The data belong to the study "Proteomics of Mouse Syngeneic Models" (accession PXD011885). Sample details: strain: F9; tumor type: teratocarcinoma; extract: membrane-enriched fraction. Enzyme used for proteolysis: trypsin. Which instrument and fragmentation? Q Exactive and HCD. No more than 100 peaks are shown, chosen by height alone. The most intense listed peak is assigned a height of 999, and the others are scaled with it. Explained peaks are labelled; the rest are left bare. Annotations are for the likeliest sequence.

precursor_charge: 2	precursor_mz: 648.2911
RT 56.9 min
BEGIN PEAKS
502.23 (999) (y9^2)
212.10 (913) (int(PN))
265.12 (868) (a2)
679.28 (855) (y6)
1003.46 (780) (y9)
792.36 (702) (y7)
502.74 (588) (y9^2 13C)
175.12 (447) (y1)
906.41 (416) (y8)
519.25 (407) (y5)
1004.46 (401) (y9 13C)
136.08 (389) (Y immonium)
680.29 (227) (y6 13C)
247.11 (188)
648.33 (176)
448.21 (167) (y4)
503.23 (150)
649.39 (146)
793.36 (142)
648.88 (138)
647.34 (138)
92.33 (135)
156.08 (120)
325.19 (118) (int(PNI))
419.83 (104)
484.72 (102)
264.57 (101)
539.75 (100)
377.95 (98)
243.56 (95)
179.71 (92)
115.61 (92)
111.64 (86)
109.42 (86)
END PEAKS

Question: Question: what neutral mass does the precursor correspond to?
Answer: 1294.568 Da, which is the difference m/z − 1.00728 multiplied by 2.

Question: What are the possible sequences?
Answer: EYPNIC[Carbamidomethyl]AGTDR (99%)

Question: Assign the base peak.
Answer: The ion y9^2 accounts for m/z 502.23: the last 9 residues (PNICAGTDR), charge 2+.

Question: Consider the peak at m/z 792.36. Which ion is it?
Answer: m/z 792.36 represents y7, namely the last 7 residues (ICAGTDR), charge 1+.

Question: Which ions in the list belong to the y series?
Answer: y1, y4, y5, y6, y7, y8 and y9.